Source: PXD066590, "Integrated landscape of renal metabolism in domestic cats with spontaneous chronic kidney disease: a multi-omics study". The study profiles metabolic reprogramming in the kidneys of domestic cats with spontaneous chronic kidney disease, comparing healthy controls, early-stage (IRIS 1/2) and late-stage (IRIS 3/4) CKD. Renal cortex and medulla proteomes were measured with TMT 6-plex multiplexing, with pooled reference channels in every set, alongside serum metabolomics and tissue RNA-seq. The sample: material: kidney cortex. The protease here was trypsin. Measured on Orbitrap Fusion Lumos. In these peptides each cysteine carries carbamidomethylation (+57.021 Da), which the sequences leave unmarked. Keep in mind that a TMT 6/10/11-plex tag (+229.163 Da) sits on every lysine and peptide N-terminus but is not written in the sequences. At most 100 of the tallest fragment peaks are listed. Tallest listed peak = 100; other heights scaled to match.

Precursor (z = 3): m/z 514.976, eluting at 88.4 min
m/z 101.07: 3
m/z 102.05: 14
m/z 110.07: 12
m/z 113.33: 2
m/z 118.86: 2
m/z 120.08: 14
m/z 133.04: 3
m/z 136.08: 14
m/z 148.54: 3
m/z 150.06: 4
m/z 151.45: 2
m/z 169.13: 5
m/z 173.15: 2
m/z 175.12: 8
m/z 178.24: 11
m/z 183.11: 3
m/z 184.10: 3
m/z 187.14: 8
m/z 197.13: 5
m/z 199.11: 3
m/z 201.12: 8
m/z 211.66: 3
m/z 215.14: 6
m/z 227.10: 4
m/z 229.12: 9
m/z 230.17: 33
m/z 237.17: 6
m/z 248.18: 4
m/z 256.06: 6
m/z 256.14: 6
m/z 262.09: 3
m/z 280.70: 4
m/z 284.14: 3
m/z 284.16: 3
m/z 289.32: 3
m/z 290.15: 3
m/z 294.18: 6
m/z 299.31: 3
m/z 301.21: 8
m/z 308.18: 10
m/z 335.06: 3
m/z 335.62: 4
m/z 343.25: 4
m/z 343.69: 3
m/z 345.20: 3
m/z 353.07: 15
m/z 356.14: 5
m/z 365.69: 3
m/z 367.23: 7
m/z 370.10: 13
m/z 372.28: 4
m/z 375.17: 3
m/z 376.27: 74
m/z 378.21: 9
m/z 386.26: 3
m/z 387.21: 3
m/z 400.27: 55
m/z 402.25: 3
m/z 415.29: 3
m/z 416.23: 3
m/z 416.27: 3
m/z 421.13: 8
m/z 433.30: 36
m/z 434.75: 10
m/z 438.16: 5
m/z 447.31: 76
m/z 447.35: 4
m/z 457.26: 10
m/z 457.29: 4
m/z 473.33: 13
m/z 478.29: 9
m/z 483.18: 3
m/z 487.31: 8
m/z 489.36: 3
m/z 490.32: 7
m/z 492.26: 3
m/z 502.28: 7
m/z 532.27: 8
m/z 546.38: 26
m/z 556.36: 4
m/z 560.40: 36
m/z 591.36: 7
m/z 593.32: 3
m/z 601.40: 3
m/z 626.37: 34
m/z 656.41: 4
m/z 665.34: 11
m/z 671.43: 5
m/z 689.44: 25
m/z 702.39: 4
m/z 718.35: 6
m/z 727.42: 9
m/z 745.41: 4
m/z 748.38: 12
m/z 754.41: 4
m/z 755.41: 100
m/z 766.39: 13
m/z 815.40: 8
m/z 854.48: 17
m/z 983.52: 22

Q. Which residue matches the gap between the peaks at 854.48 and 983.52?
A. The separation is 129.04, consistent with glutamate (E) at residue mass 129.04.

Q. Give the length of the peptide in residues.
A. The peptide is 10 residues long.

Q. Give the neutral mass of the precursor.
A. 1541.906 Da, calculated as (m/z − 1.00728) × 3.

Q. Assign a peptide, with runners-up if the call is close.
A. AVPEEVELAK
Probability: 99%

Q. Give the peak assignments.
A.
mz,ion
102.05,imm E
169.13,int(VP-CO)
197.13,int(VP)
199.11,int(PE-CO)
201.12,int(EV-CO)
227.10,int(PE)
229.12,int(EV)
230.17,cleaved tag
280.70,y3^2
301.21,b1
356.14,int(PEE)
372.28,a2
376.27,y1
400.27,b2
447.31,y2
560.40,y3
626.37,b4
671.43,y4-H2O
689.44,y4
727.42,a5
755.41,b5
854.48,b6
983.52,b7

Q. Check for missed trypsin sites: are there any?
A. Missed cleavages: none.

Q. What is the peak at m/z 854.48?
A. Peak m/z 854.48 -> b6: the first 6 residues (AVPEEV), charge 1+.

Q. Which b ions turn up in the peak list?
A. b1, b2, b4, b5, b6 and b7.

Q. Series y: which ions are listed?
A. y1, y2, y3 and y4.